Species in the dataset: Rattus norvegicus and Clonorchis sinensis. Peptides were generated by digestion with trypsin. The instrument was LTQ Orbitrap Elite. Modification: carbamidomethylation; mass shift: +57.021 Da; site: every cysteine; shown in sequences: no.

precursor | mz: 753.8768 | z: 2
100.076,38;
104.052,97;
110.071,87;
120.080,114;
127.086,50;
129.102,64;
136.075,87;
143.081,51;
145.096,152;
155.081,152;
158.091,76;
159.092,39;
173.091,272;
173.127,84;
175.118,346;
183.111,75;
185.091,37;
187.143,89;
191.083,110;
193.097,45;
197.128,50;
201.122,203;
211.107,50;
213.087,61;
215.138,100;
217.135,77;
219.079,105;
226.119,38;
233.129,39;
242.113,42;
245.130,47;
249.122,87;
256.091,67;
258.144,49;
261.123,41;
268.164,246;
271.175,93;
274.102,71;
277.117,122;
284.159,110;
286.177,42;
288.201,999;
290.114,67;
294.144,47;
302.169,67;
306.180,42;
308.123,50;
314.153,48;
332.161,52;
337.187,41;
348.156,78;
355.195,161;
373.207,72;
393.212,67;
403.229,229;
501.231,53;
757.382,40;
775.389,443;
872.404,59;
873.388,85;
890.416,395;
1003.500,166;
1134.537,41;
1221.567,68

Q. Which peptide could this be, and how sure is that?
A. ATLSMLN[+0.9840]GTVDDLR (near certain)

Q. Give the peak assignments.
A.
104.052,M immonium
145.096,a_2
155.081,b_2-H2O
158.091,y_1-NH3
173.091,b_2
173.127,internal LS-CO
175.118,y_1
183.111,internal LS-H2O
187.143,internal TL-CO
191.083,internal SM-CO
197.128,internal TL-H2O
201.122,internal LS
215.138,internal TL
217.135,internal ML-CO
219.079,internal SM
245.130,internal ML
256.091,internal N[+0.9840]GT-H2O
258.144,internal GTV
268.164,b_3-H2O
271.175,y_2-NH3
274.102,internal N[+0.9840]GT
284.159,internal TLS-H2O
286.177,b_3
288.201,y_2
302.169,internal TLS
314.153,internal LSM-H2O
332.161,internal LSM
355.195,b_4-H2O
373.207,b_4
403.229,y_3
501.231,y_4-NH3
757.382,y_7-H2O
775.389,y_7
890.416,b_9
1003.500,y_9
1134.537,y_10
1221.567,y_11

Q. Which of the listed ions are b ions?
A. b2, b3, b4 and b9.

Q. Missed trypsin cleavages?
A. Missed cleavages: none.